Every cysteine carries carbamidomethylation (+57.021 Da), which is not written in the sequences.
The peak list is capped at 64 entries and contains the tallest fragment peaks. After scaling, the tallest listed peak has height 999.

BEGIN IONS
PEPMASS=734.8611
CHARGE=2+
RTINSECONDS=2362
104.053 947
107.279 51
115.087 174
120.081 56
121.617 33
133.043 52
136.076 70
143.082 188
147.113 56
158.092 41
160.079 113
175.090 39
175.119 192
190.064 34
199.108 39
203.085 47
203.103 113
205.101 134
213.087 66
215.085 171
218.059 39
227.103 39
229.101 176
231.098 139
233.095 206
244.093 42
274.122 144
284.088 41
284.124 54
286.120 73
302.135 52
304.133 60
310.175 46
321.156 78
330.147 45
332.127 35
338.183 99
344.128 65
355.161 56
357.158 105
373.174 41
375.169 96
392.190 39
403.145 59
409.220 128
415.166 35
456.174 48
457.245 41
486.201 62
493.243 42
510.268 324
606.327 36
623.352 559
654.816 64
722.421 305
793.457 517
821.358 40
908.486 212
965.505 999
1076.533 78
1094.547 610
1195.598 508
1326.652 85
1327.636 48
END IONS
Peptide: AAMTEGDAVITAYR (confidence 99%)
Chemical formula: C62H101N17O22S
Calculated monoisotopic mass: 1467.7028 Da
Error: +3.3 ppm
Explained intensity: 85%
Cleavages seen: 12 of 13
Observed mass: 1467.708 Da
Peak identities:
| m/z | ion |
|---|---|
| 104.053 | immonium M |
| 115.087 | a2+ |
| 136.076 | immonium Y |
| 143.082 | b2+ |
| 158.092 | y1-NH3+ |
| 175.090 | int AM-CO |
| 175.119 | y1+ |
| 203.085 | int AM |
| 203.103 | int TE-CO |
| 205.101 | int MT-CO |
| 213.087 | int TE-H2O |
| 215.085 | int MT-H2O |
| 231.098 | int TE |
| 233.095 | int MT |
| 244.093 | int GDA |
| 274.122 | b3+ |
| 286.120 | int AMT-H2O |
| 304.133 | int AMT |
| 321.156 | y2-NH3+ |
| 338.183 | y2+ |
| 357.158 | b4-H2O+ |
| 375.169 | b4+ |
| 392.190 | y3-NH3+ |
| 403.145 | int TEGD |
| 409.220 | y3+ |
| 486.201 | b5-H2O+ |
| 493.243 | y4-NH3+ |
| 510.268 | y4+ |
| 606.327 | y5-NH3+ |
| 623.352 | y5+ |
| 654.816 | y12-H2O++ |
| 722.421 | y6+ |
| 793.457 | y7+ |
| 908.486 | y8+ |
| 965.505 | y9+ |
| 1076.533 | y10-H2O+ |
| 1094.547 | y10+ |
| 1195.598 | y11+ |

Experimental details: Protein digestion was performed with trypsin. How were the ions fragmented? By HCD.